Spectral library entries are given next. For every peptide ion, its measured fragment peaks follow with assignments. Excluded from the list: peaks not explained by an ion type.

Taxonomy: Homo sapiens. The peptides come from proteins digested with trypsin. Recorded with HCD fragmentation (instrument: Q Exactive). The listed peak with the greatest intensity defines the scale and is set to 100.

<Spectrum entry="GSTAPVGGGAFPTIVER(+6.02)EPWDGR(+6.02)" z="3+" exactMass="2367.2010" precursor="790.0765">
<moz>120.081 141.103 145.060 164.112 169.098 169.134 181.140 197.129 228.099 238.161 243.111 246.109 254.152 271.141 289.151 299.136 311.172 317.147 396.188 439.231 495.257 513.268 636.321 708.380 733.896 765.363 807.433 842.949 843.450 871.458 899.971 919.969 928.481 978.017 1017.544 1018.035 1026.543 1062.060 1449.752</moz>
<ab>5 3 2 2 4 36 5 15 42 54 2 12 4 6 4 23 2 6 1 2 2 2 9 2 8 2 6 3 3 7 15 2 80 22 4 6 100 3 3</ab>
<annotation>"imm(F)" "internal AP-CO" "b2" "y1-NH3" "internal AP" "internal PV-CO" "y1" "internal PV" "b3-H2O" "y2" "internal GGGA" "b3" "internal PVG" "internal VGGG" "a4" "b4-H2O" "internal PVGG" "b4" "b5-H2O" "internal PVGGGA" "b6-H2O" "b6" "y5" "y20 3+" "y12 2+" "y6" "y13 2+" "y14 2+" "y14 2+ 13C" "y15 2+" "y16 2+" "y17-NH3 2+" "y17 2+" "y18 2+" "y19-H2O 2+" "y19-NH3 2+" "y19 2+" "y20 2+" "y12-NH3"</annotation>
</Spectrum>
Probability correct: 0.99

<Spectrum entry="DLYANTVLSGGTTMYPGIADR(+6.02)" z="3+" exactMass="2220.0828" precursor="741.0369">
<moz>104.054 136.076 155.082 164.113 181.140 186.087 198.088 201.124 202.083 205.101 207.113 216.098 229.119 233.096 235.109 268.166 269.126 279.140 287.136 296.167 297.156 315.167 317.685 339.203 349.151 367.204 392.183 399.217 450.199 454.228 463.220 480.292 537.311 549.271 577.263 616.355 617.341 634.363 660.299 678.311 714.349 759.369 777.380 779.412 797.427 872.454 873.441 890.466 928.468 977.496 1029.514 1130.563 1187.584 1226.594 1244.608 1313.628 1331.641 1426.718 1427.712 1444.722</moz>
<ab>13 71 4 1 22 2 4 45 1 3 3 5 22 3 4 3 4 1 4 2 3 4 28 2 3 9 13 4 2 2 5 4 15 2 1 2 4 100 4 5 2 5 3 2 36 2 3 2 19 1 10 2 3 2 4 4 6 2 2 3</ab>
<annotation>"imm(M)" "imm(Y)" "internal PG" "y1-NH3" "y1" "internal AN" "internal NT-H2O" "a2" "internal SGG" "internal TM-CO" "internal YA-CO" "internal NT" "b2" "internal TM" "internal YA" "internal PGI" "internal ANT-H2O" "y2-NH3" "internal ANT" "y2" "internal NTV-H2O" "internal NTV" "y6 2+" "internal PGIA" "internal YAN" "y3" "b3" "y7 2+" "internal YANT" "internal PGIAD" "b4" "y4" "y5" "a5" "b5" "y6-H2O" "y6-NH3" "y6" "b6-H2O" "b6" "y14-NH3 2+" "b7-H2O" "b7" "y7-H2O" "y7" "b8-H2O" "b8-NH3" "b8" "y8" "b9" "y9" "y10" "y11" "y12-H2O" "y12" "y13-H2O" "y13" "y14-H2O" "y14-H2O 13C" "y14"</annotation>
</Spectrum>
Probability correct: 0.99